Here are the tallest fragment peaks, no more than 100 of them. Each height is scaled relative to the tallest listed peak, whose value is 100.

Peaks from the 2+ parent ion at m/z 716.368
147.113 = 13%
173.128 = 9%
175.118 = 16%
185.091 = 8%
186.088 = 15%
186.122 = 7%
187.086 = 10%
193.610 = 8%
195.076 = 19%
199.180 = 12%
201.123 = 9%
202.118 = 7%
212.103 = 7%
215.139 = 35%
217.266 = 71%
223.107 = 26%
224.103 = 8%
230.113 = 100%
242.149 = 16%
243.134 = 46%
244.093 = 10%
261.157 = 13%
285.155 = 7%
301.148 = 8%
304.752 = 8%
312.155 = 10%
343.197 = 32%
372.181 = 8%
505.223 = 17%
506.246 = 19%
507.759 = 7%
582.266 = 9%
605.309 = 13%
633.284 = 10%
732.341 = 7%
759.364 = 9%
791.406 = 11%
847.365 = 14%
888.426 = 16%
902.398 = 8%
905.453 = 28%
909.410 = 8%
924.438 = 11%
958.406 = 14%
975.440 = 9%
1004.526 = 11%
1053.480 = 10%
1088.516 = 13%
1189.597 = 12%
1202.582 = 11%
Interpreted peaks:
147.113	y1
506.246	y4
605.309	y5
791.406	y7
905.453	y8
1004.526	y9
1189.597	y11
243.134	b2
888.426	y8-NH3
215.139	a2
285.155	internal ANV
301.148	internal VNS
Peptide call: IEANVNSVVTEEK
Confidence in the match: confident, 99%
Close rivals: none found
Modified residues: none
Elemental formula: C60H102N16O24
Calculated monoisotopic mass: 1430.7253 Da
Share of listed intensity explained: 27%
Taxon: Homo sapiens
Order not fixed by the main ion series: I1-E2, A3-N4, S7-V8, T10-E12

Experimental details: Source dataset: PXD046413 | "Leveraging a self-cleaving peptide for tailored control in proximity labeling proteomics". Sample organism: Homo sapiens. Conditions of this sample: material: cells; extract: streptavidin pull-down of biotinylated proteins. Cleavage enzyme: trypsin. Data acquired on Q Exactive HF. Fragment peaks have been charge-reduced to 1+ wherever their charge could be determined.